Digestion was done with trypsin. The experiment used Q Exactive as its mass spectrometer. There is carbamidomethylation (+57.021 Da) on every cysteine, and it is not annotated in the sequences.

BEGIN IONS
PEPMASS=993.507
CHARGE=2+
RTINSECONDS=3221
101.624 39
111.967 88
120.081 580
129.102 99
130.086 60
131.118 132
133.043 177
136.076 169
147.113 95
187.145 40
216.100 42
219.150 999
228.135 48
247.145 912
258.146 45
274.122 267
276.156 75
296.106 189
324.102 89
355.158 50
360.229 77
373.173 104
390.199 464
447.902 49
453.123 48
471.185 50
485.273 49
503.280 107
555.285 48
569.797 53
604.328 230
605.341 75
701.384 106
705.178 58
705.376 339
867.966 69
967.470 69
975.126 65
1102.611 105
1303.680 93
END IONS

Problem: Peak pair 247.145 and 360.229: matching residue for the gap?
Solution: The difference is 113.084, which corresponds to leucine or isoleucine (L/I), residue mass 113.084.

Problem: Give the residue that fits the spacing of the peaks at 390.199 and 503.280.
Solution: Observed difference: 113.081. Matching residue: leucine or isoleucine (L/I). Residue mass: 113.084.

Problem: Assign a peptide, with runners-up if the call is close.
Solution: FVICYNSGVQLTTINEK (confident)

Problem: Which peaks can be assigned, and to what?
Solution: {"120.081": "imm F", "129.102": "y1-H2O", "130.086": "y1-NH3", "133.043": "imm C(cam)", "136.076": "imm Y", "147.113": "y1", "219.150": "a2", "228.135": "int. VQ", "247.145": "b2", "258.146": "y2-H2O", "274.122": "int. IC", "276.156": "y2", "296.106": "int. CY-CO", "324.102": "int. CY", "360.229": "b3", "373.173": "y3-NH3", "390.199": "y3", "485.273": "y4-H2O", "503.280": "y4", "604.328": "y5", "705.376": "y6", "1102.611": "y10", "1303.680": "y12"}